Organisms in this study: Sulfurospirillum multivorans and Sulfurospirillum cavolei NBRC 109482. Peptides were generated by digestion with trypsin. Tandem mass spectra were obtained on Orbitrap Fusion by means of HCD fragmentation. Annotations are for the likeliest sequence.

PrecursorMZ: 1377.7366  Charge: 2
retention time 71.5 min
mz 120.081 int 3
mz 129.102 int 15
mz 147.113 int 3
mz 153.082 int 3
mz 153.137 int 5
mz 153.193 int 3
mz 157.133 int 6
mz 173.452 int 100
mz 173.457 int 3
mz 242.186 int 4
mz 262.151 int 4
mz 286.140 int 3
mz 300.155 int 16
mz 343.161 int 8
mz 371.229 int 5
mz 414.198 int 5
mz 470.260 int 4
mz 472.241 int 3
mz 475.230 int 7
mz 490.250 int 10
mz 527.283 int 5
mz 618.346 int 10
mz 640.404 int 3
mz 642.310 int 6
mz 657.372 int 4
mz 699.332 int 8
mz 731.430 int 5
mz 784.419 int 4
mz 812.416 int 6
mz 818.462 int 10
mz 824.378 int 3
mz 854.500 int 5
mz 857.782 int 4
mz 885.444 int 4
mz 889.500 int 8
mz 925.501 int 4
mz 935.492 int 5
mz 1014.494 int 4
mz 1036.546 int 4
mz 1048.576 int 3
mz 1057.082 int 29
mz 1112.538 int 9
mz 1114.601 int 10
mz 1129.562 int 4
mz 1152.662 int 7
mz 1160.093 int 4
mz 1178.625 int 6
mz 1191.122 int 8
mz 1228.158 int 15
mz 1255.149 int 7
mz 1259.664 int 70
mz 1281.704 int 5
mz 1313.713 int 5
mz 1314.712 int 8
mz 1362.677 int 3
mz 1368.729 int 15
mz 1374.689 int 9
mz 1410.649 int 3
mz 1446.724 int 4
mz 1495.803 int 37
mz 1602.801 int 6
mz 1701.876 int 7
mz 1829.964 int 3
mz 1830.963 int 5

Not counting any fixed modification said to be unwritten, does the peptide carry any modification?
Reportable modification: yes; deamidation on N7.

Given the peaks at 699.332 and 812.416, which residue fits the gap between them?
Gap of 113.084 observed, consistent with residue mass 113.084 for leucine or isoleucine (L/I).

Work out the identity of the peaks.
147.113 = y1; 490.250 = y4; 618.346 = y5; 731.430 = y6; 818.462 = y7; 889.500 = y8; 1259.664 = y11; 1374.689 = y12; 1602.801 = y14; 1701.876 = y15; 1829.964 = y16; 1057.082 = y19++; 1114.601 = y20++; 1178.625 = y22++; 1228.158 = y23++; 300.155 = b3; 527.283 = b6; 642.310 = b7; 699.332 = b8; 812.416 = b9; 925.501 = b10; 1152.662 = b12; 1281.704 = b13; 1495.803 = b15; 1255.149 = b24++; 129.102 = y1-H2O; 472.241 = y4-H2O; 1048.576 = y19-NH3++; 157.133 = a2; 784.419 = a9; 1368.729 = p-H2O++; 242.186 = IK internal; 286.140 = N[+0.9840]GL internal; 343.161 = DVGA internal; 1830.963 = y16 13C

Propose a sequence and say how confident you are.
1. AIDVGAN[+0.9840]GLIKVEVDPSWASLKDEVK (confidence 0.99)

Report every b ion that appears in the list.
b3, b6, b7, b8, b9, b10, b12, b13, b15 and b24.

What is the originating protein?
Pyruvate-ferredoxin/flavodoxin oxidoreductase (por, A0AA86AQI5, Sulfurospirillum multivorans), residues 603 to 628.

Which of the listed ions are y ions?
y1, y4, y5, y6, y7, y8, y11, y12, y14, y15, y16, y19, y20, y22 and y23.